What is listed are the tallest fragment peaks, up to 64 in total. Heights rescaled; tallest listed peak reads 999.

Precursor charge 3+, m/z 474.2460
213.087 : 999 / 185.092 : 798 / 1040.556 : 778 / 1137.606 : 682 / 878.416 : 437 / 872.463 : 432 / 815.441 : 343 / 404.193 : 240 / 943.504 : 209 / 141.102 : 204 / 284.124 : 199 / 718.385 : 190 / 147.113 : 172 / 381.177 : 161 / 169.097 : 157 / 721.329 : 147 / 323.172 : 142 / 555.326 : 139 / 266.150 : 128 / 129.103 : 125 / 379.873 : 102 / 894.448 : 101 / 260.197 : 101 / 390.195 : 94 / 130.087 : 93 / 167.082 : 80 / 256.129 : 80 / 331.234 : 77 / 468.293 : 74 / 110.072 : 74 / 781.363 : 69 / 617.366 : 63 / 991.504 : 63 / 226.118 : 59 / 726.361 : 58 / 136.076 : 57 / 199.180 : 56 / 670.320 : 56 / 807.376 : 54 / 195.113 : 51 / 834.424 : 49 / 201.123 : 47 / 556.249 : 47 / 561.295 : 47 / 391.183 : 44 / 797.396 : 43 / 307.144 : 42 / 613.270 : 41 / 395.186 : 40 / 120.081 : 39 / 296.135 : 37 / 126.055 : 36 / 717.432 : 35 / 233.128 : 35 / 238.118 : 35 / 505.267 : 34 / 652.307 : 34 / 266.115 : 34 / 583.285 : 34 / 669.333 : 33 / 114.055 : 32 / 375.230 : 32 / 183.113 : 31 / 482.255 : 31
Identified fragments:
b2	213.087
a2	185.092
y10	1040.556
y11	1137.606
y8	872.463
y7	815.441
y9	943.504
int. AP-CO	141.102
b3	284.124
y6	718.385
y1	147.113
b4	381.177
int. AP	169.097
int. PPAG	323.172
y5	555.326
int. APP	266.150
y1-H2O	129.103
y11+++	379.873
y2	260.197
y1-NH3	130.087
a3	256.129
y3	331.234
y4	468.293
imm H	110.072
int. PAG	226.118
imm Y	136.076
int. PP	195.113
int. PYSHA	556.249
int. SHA	296.135
b3-H2O	266.115
int. PPAGPY	583.285
int. PYSHAI	669.333
a1	114.055
Top hit: (+26.02)-DAAPPAGPYSHAIK
Match confidence: 85%
Precursor error: +1.1 ppm
Bond coverage: 12 of 13
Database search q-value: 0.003
Organism: Sordaria macrospora
Residues the ladder does not order: D1-A2

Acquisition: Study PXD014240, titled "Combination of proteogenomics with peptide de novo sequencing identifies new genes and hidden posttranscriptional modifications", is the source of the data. Source organism: Sordaria macrospora. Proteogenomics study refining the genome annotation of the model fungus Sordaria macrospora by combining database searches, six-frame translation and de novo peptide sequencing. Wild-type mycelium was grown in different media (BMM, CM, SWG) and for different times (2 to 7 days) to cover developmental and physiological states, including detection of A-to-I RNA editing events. Experimental condition: strain: R19027 (wild type); genotype: wild type; genome: PRJNA391581; material: mycelium; time: 7 days; medium: BMM liquid medium; method: trypsin digestion, pH 8. The peptides result from digestion with trypsin.